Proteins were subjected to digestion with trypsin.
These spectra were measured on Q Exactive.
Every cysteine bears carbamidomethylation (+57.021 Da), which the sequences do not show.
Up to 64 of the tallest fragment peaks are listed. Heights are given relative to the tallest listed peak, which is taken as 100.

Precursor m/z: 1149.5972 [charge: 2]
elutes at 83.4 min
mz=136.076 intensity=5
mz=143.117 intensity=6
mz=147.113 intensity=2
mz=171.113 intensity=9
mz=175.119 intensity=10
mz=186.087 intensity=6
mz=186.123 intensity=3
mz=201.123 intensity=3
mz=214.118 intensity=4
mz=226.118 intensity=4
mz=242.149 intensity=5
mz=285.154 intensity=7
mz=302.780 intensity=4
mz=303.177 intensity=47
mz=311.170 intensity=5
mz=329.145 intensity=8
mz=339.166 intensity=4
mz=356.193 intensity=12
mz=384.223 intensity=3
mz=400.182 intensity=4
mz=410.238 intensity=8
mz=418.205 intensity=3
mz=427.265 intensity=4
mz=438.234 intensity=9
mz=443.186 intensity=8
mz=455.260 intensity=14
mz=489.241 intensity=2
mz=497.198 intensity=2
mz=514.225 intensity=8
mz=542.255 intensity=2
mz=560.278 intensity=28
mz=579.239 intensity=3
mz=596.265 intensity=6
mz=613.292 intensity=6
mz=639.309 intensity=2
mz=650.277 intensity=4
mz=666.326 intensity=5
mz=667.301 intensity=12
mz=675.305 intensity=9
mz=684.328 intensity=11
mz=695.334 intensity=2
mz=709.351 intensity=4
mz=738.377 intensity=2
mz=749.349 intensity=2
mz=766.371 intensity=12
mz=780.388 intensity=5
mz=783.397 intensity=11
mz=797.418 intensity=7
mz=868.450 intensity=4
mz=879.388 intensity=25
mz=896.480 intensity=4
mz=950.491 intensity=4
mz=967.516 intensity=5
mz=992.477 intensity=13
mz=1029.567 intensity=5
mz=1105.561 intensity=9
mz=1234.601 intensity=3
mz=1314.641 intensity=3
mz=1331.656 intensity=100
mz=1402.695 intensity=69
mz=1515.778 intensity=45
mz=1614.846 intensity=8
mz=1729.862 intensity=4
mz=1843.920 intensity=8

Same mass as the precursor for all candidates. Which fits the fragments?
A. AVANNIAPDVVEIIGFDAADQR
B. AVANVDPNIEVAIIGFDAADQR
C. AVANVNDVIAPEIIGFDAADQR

Select C (AVANVNDVIAPEIIGFDAADQR). Per candidate, the matched b and y ions number 13 for A, 14 for B and 25 for C.

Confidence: 0.99
Interpreted peaks: 175.119 [y1 +R], 303.177 [y2 +Q], 418.205 [y3 +D], 489.241 [y4 +A], 560.278 [y5 +A], 675.305 [y6 +D], 879.388 [y8 +GF], 992.477 [y9 +I], 1105.561 [y10 +I], 1234.601 [y11 +E], 1331.656 [y12 +P], 666.326 [y12²⁺], 1402.695 [y13 +A], 1515.778 [y14 +I], 1614.846 [y15 +V], 1729.862 [y16 +D], 1843.920 [y17 +N], 171.113 [b2 +AV], 242.149 [b3 +A], 356.193 [b4 +N], 455.260 [b5 +V], 684.328 [b7 +ND], 783.397 [b8 +V], 896.480 [b9 +I], 967.516 [b10 +A], 1314.641 [y12-NH3], 339.166 [b4-NH3], 438.234 [b5-NH3], 667.301 [b7-NH3], 766.371 [b8-NH3], 950.491 [b10-NH3], 143.117 [a2], 427.265 [a5], 186.087 [internal AN], 186.123 [internal NV-CO], 214.118 [internal NV], 285.154 [internal VAN], 329.145 [internal VND], 384.223 [internal VANV], 443.186 [internal NVND]